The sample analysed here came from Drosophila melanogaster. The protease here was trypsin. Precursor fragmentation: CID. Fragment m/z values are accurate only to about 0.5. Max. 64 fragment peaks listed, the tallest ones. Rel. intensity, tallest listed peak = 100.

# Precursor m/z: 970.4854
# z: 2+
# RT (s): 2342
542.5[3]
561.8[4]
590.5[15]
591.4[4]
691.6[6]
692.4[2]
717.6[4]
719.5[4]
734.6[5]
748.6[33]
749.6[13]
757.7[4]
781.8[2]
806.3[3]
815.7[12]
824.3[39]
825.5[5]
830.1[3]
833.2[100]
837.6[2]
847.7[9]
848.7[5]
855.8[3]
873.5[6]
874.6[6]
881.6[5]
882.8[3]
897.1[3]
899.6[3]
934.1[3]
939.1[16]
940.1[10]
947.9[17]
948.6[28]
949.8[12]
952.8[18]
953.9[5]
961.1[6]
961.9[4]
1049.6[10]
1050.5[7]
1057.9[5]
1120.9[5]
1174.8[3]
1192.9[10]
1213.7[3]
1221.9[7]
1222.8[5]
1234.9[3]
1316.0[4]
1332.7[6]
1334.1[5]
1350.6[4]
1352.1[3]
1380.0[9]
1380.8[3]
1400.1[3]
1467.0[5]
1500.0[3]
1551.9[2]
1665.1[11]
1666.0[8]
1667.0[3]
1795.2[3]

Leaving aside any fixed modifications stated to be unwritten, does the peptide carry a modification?
No modifications to list.

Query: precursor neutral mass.
From (m/z − 1.00728) × 2 we get 1938.956 Da.

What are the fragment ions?
| m/z | ion |
|---|---|
| 590.5 | y6 |
| 591.4 | y6 isotope |
| 719.5 | b7 |
| 748.6 | y8 |
| 749.6 | y8 isotope |
| 824.3 | y18-H2O++ |
| 833.2 | y18++ |
| 847.7 | y9 |
| 848.7 | y9 isotope |
| 948.6 | y10 |
| 949.8 | y10 isotope |
| 1049.6 | y11 |
| 1050.5 | y11 isotope |
| 1120.9 | y12 |
| 1174.8 | b12-H2O |
| 1192.9 | b12 |
| 1380.0 | y15 |
| 1380.8 | y15 isotope |
| 1467.0 | y16 |
| 1665.1 | y18 |
| 1666.0 | y18 isotope |

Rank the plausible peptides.
FQPTSGTTATTVGTPSSATK 99%

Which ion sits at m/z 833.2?
Ion y18++ is the peak at m/z 833.2: the last 18 residues (PTSGTTATTVGTPSSATK), charge 2+.

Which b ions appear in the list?
b7 and b12.